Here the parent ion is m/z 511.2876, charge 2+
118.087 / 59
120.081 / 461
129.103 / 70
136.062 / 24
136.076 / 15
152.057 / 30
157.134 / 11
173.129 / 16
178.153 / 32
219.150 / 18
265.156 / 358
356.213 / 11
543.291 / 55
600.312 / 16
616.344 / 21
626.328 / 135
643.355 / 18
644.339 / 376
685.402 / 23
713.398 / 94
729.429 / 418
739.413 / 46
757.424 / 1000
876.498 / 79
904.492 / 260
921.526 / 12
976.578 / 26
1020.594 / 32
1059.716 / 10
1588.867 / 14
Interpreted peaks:
ion	m/z
b7+	757.424
Imm-F	120.081
a7+	729.429
b6+	644.339
y2+	265.156
b8+	904.492
b6-H2O+	626.328
a8+	876.498
y1+	118.087
b5+	543.291
b7-H2O+	739.413
a6+	616.344
Peptide matches: {"RISGETIFV": "70%", "RISADTIFV": "30%"}
More than one sequence is compatible with the scan.

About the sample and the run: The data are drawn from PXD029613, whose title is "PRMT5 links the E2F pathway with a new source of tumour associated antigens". The sample originates from Homo sapiens. Immunopeptidomics of HLA class I peptides from HCT116 colon cancer cells treated with the PRMT5 inhibitor T1-44 or DMSO vehicle. The aim is to find retained-intron-derived peptides presented on MHC class I after PRMT5 inhibition. The sample: strain: HCT116; material: colon cancer cells. Undigested sample; no protease applied. Analysis was carried out on Orbitrap Fusion Lumos.